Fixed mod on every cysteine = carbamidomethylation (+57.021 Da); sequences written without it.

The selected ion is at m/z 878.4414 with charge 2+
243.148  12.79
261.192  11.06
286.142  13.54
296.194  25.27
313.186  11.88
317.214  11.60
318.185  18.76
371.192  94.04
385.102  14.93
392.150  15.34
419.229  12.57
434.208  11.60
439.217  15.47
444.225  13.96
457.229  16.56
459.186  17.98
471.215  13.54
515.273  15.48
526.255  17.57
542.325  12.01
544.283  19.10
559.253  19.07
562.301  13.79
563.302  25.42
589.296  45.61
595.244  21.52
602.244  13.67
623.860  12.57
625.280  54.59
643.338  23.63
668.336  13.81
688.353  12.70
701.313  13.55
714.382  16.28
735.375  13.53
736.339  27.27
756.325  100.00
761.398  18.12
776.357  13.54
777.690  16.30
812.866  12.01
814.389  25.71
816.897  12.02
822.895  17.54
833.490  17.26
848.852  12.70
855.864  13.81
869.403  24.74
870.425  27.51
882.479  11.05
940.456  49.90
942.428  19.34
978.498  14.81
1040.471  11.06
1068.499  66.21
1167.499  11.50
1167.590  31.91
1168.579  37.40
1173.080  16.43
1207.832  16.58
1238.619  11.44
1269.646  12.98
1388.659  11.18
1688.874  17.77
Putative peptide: LQEFAVQALMSFEDK
P(correct): 99%
PTMs: none
Chemical formula: C79H122N18O25S
Monoisotopic mass: 1754.8549 Da
Precursor mass error: +7.6 ppm
Intensity explained: 40%
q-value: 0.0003
Source protein: Cation channel sperm-associated protein 2 (Catsper2, A2ARP9)
Location: 574-588
Organism: Mus musculus
Neutral mass: 1754.868 Da
Residues the ladder does not order: L1-E3, S11-K15
Fragment assignments: 625.28 is y5; 756.33 is y6 +M; 869.40 is y7 +L; 940.46 is y8 +A; 1068.50 is y9 +Q; 1167.59 is y10 +V; 1238.62 is y11 +A; 371.19 is b3 +LQE; 589.30 is b5 +FA; 688.35 is b6 +V; 870.43 is b8-NH3; 313.19 is internal QAL; 444.23 is internal QALM

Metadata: The sample material stems from Mus musculus. Recorded for this sample: material: sperm from caudal epididymis; time: 8 weeks old; multiplexed genotypes: Tmem232 knockout and wild type. Protease: trypsin. Analysis was carried out on timsTOF Pro. Fragment m/z values are singly charged equivalents where a charge could be assigned, and as recorded otherwise.